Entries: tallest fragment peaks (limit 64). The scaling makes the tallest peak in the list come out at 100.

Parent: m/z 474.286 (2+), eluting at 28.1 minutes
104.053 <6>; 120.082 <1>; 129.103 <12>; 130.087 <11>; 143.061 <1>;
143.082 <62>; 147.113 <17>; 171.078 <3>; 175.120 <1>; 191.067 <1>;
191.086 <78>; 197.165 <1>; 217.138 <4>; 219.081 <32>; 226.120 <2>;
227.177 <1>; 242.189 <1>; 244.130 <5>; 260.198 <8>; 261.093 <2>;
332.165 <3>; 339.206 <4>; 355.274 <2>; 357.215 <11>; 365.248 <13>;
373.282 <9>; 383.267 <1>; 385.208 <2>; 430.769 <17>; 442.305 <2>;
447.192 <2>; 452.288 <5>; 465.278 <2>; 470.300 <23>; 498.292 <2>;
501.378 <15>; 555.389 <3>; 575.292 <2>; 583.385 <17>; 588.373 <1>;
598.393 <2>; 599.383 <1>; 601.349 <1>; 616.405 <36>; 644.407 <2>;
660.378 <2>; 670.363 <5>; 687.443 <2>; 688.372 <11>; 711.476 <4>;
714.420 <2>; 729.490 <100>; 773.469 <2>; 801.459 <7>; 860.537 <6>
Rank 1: SMLDKLLK, high, 99%
Modifications: none
Elemental formula: C42H78N10O12S
Monoisotopic mass: 946.5521 Da
Explained intensity: 78%
Organism: Nitratidesulfovibrio vulgaris
Precursor neutral mass: 946.557 Da
Order not fixed by the main ion series: none
Peak labels:
104.053 <6> "immonium M"; 120.082 <1> "?"; 129.103 <12> "y1-H2O"; 130.087 <11> "y1-NH3"; 143.061 <1> "?";
143.082 <62> "?"; 147.113 <17> "y1"; 171.078 <3> "?"; 175.120 <1> "?"; 191.067 <1> "?";
191.086 <78> "a2"; 197.165 <1> "?"; 217.138 <4> "?"; 219.081 <32> "b2"; 226.120 <2> "?";
227.177 <1> "int(LL)"; 242.189 <1> "y2-H2O"; 244.130 <5> "int(DK)"; 260.198 <8> "y2"; 261.093 <2> "?";
332.165 <3> "b3"; 339.206 <4> "?"; 355.274 <2> "y3-H2O"; 357.215 <11> "int(LDK)"; 365.248 <13> "y6++";
373.282 <9> "y3"; 383.267 <1> "?"; 385.208 <2> "?"; 430.769 <17> "y7++"; 442.305 <2> "?";
447.192 <2> "b4"; 452.288 <5> "?"; 465.278 <2> "precursor-H2O++"; 470.300 <23> "int(LDKL)"; 498.292 <2> "?";
501.378 <15> "y4"; 555.389 <3> "?"; 575.292 <2> "b5"; 583.385 <17> "?"; 588.373 <1> "?";
598.393 <2> "y5-H2O"; 599.383 <1> "y5-NH3"; 601.349 <1> "?"; 616.405 <36> "y5"; 644.407 <2> "?";
660.378 <2> "a6"; 670.363 <5> "b6-H2O"; 687.443 <2> "?"; 688.372 <11> "b6"; 711.476 <4> "y6-H2O";
714.420 <2> "?"; 729.490 <100> "y6"; 773.469 <2> "?"; 801.459 <7> "b7"; 860.537 <6> "y7"

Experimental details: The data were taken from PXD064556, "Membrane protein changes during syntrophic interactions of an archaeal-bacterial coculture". Species listed for the study: Nitratidesulfovibrio vulgaris str. Hildenborough and Methanococcus maripaludis S2. The sample: material: whole cells; medium: CCMA medium, anaerobic, 37 °C; time: stationary phase. Protease for the digest: trypsin. MS/MS on Orbitrap Exploris 480, fragmentation by HCD.